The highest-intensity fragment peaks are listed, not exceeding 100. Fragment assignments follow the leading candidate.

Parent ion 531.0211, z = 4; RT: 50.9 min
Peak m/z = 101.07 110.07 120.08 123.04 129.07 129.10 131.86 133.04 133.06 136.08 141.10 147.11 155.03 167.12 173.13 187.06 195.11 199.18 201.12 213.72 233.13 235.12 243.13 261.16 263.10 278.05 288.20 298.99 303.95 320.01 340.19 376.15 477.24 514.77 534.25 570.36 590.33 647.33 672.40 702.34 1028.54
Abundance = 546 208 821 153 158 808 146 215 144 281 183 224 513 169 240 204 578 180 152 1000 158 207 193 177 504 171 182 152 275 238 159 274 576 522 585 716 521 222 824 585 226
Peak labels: y1 147.11, y9 1028.54, y9^2+ 514.77, y12^2+ 702.34, b2 235.12, b4 477.24, b5 590.33, y1-H2O 129.10, y2-NH3 201.12, int PEL 340.19, int PYD 376.15, Imm-Q 101.07, Imm-H 110.07, Imm-Y 136.08
Sequences that fit:
1. HPELLQPYDPEKNEVNAK 90%
Modifications: none
Calculated monoisotopic mass: 2120.0538 Da
Precursor error: +0.7 ppm
Explained intensity: 37%
Backbone bonds with an ion: 6 of 17
Measured neutral mass: 2120.055 Da
Order taken from the database: H1-P2, E3-L4, P7-D9, P10-A17

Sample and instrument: The origin of the sample is Mus musculus. The sample: strain: mHippoE-2; material: hippocampal cell line lysate; extract: RNA pulldown, streptavidin-agarose, biotin elution. Protein digestion was performed with trypsin. The measurements were made on Q Exactive HF.